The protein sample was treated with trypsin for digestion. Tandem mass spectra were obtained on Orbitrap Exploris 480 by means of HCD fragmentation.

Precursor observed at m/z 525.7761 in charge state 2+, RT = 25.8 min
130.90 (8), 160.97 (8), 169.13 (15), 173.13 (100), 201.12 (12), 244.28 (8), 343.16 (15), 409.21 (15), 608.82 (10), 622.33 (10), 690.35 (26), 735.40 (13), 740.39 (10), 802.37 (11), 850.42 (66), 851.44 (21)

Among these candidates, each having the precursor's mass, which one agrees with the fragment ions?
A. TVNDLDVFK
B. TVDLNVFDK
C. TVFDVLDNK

Which one? B, TVDLNVFDK.

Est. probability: 99%
Fragment assignments: 173.13 a2, 201.12 b2, 343.16 int. DLN, 409.21 y3, 622.33 y5, 735.40 y6, 850.42 y7